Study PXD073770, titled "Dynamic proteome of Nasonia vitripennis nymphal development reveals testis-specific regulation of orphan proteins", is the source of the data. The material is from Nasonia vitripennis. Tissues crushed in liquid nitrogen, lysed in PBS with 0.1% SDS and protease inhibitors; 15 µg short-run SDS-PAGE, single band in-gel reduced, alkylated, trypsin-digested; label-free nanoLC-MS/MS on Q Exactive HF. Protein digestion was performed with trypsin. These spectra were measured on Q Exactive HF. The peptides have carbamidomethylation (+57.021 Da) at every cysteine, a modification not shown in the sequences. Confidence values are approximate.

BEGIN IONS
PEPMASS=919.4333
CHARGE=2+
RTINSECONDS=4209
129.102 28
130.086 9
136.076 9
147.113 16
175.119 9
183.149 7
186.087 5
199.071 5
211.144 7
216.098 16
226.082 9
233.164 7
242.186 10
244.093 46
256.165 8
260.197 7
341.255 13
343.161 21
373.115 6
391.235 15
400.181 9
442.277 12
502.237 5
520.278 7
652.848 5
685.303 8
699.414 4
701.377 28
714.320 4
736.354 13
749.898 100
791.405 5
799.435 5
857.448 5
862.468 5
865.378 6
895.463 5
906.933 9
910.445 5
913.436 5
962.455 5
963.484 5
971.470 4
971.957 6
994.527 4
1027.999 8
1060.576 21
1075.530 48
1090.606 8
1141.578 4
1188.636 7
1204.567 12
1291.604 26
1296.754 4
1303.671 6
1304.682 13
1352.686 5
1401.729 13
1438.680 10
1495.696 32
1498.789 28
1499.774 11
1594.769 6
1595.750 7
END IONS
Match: NEVGFSEPLESEEPFK
Match confidence: fairly high
Other contenders: none found
Chemical formula: C82H120N18O30 | Precursor error: +5.6 ppm | Backbone bonds with an ion: 11 of 15 | Neutral mass: 1836.852 Da | Residues the ladder does not order: N1-E2, P8-L9, S11-E12, P14-F15
Fragment ions: 147.11 is y1 +K; 391.24 is y3 +PF; 520.28 is y4 +E; 736.35 is y6 +SE; 865.38 is y7 +E; 1075.53 is y9 +PL; 1204.57 is y10 +E; 1291.60 is y11 +S; 1438.68 is y12 +F; 1495.70 is y13 +G; 1594.77 is y14 +V; 244.09 is b2 +NE; 343.16 is b3 +V; 400.18 is b4 +G; 129.10 is y1-H2O; 130.09 is y1-NH3; 226.08 is b2-H2O; 216.10 is a2; 685.30 is internal PLESEE
Likely interfering peptide: LKVPPPINQFTQTLDK (2+, m/z 920.02): 242.19 is b2; 341.26 is b3; 1304.68 is y11; 1401.73 is y12; 1498.79 is y13